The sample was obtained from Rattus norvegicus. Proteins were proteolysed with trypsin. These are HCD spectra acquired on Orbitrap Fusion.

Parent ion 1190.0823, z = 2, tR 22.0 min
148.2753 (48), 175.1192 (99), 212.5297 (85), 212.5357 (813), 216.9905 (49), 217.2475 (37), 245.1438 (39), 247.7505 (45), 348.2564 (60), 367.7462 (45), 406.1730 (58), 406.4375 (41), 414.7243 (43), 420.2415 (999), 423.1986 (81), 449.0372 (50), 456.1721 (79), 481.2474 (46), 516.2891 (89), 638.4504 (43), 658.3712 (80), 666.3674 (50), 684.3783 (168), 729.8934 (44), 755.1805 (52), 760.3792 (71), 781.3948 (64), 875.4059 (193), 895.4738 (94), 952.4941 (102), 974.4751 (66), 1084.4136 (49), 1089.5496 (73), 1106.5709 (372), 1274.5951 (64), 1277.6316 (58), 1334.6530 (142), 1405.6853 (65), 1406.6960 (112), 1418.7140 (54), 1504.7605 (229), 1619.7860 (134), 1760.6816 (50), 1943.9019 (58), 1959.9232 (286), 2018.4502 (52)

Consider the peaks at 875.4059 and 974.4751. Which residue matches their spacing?
A residue mass of 99.0684, that of valine (V), matches the observed gap of 99.0692.

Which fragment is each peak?
ion	m/z
y1	175.1192
y5	516.2891
y7	684.3783
y9	895.4738
y10	952.4941
y12	1106.5709
y14	1277.6316
y15	1334.6530
y16	1405.6853
y17	1504.7605
y18	1619.7860
y21	1959.9232
b1	420.2415
b4	760.3792
b5	875.4059
b6	974.4751
y8-NH3	781.3948
y12-NH3	1089.5496
internal PGGPN	423.1986
internal PQDD	456.1721

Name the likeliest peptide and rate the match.
(tmtpro)-DPQDDVAGGNPGGPNPAAQAAR
Posterior probability: 99%

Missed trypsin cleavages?
Zero missed sites.

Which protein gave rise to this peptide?
Nuclear receptor subfamily 2, group F, member 1 (Nr2f1, F2Z3S9), residues 10 to 31.

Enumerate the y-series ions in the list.
y1, y5, y7, y9, y10, y12, y14, y15, y16, y17, y18 and y21.